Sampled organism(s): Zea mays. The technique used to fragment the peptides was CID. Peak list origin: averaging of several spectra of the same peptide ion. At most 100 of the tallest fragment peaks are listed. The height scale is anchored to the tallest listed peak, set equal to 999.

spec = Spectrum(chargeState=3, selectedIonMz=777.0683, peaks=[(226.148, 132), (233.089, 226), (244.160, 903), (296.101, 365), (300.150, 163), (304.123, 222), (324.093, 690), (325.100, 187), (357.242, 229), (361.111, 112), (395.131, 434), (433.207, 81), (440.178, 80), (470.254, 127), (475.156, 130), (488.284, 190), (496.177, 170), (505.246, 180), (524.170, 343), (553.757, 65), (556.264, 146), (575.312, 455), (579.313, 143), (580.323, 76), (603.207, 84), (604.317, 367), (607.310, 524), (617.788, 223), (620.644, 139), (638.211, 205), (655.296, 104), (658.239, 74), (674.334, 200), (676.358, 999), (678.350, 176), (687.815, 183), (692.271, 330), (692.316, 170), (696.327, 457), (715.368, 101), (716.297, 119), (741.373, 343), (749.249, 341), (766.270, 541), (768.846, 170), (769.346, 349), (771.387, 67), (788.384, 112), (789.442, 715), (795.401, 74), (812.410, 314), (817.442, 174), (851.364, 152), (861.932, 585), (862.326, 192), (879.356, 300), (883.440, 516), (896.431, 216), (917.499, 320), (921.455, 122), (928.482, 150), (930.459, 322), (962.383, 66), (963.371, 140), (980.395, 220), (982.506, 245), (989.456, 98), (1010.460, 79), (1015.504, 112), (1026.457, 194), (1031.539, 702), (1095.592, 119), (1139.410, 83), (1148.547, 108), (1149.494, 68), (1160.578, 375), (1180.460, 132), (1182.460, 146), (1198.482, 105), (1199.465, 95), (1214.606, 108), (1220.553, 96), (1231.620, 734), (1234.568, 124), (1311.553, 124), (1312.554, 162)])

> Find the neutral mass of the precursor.
With 1.00728 as the proton mass, (m/z − 1.00728) × 3 = 2328.183 Da.

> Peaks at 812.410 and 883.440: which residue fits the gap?
A difference of 71.030 is observed; it matches alanine (A), residue mass 71.037.

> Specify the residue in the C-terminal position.
Arginine (R)

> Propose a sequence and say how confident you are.
- GEIAVHPLC[+57.0215]EQLVAAHVGC[+57.0215]LR (prob. 0.99)

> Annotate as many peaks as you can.
* 300.150 = b3
* 470.254 = b5
* 505.246 = y4
* 553.757 = b10^2
* 579.313 = a6
* 580.323 = a6 iso1
* 604.317 = y5
* 607.310 = b6
* 617.788 = b11^2
* 674.334 = b12^2
* 741.373 = y6
* 771.387 = precursor-NH3^3
* 789.442 = a8
* 812.410 = y7
* 817.442 = b8
* 861.932 = y15^2
* 883.440 = y8
* 921.455 = y16-H2O^2
* 930.459 = y16^2
* 982.506 = y9
* 1015.504 = y18^2
* 1095.592 = y10
* 1234.568 = b11